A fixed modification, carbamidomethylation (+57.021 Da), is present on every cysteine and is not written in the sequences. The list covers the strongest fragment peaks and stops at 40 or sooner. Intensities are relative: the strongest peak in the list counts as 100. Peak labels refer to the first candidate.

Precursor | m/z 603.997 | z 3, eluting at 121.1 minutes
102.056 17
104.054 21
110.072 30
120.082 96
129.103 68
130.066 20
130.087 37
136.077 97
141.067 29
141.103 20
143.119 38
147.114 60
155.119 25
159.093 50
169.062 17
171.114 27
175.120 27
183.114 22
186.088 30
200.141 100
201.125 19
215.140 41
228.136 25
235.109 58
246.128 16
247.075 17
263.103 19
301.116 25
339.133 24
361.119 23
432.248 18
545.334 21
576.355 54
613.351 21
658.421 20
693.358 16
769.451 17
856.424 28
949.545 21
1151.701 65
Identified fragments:
* 102.056 = Imm-E
* 104.054 = Imm-M
* 129.103 = y1-18
* 130.087 = y1-17
* 147.114 = y1
* 159.093 = Imm-W
* 169.062 = b2-17
* 186.088 = b2
* 301.116 = b3
* 361.119 = internal NDM
* 576.355 = y9^2
* 1151.701 = y9
Top hit: ANDMNIPIIRPEWLK
Estimated confidence: 90%
Mods: none
Theoretical neutral mass: 1808.9607 Da
Bonds covered: 4 of 14
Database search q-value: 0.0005
Measured neutral mass: 1808.969 Da
Stretches of unproven order: A1-N2, M4-I6, P7-L14

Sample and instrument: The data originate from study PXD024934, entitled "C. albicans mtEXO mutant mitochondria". The sample was sourced from Candida albicans. Sample conditions: material: isolated mitochondria; extract: FASP trypsin digest. Digestion protease: trypsin. Recorded with HCD fragmentation (instrument: LTQ Orbitrap Elite).